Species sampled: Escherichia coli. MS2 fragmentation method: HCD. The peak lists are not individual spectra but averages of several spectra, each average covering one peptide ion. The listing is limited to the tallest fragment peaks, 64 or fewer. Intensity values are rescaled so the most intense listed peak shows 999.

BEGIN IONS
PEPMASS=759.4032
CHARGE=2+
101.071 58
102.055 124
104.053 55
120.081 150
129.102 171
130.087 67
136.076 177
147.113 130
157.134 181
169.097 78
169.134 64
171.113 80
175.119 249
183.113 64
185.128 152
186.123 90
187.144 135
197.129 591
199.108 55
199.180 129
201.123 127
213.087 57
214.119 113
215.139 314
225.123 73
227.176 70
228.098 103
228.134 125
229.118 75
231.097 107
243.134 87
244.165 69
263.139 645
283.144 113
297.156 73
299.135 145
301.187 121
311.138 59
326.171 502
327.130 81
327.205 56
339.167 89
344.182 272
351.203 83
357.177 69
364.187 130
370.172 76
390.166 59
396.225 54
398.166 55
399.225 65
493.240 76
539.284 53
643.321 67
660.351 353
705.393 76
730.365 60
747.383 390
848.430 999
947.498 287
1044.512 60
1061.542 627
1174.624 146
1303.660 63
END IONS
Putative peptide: LTEINVTSPTC(pam)IR
Confidence in the match: secure, 99%
Mods: propionamide on C11 | Chemical formula: C64H112N18O22S | Monoisotopic mass: 1516.7919 Da | Matched intensity: 63% | Bonds covered: 8 of 12 | Species: Escherichia coli
Labelled peaks:
102.055 Imm-E
171.113 internal PT-CO
175.119 y1
183.113 internal VT-H2O
186.123 internal NV-CO
187.144 a2
197.129 b2-H2O
199.108 internal PT
201.123 internal VT
213.087 internal TE-H2O
214.119 internal NV
215.139 b2
225.123 internal EI-H2O
228.134 internal IN
231.097 internal TE
243.134 internal EI
326.171 b3-H2O
327.205 internal INV
339.167 internal EIN-H2O
344.182 b3
357.177 internal EIN
643.321 y5-NH3
660.351 y5
747.383 y6
848.430 y7
947.498 y8
1044.512 y9-NH3
1061.542 y9
1174.624 y10
1303.660 y11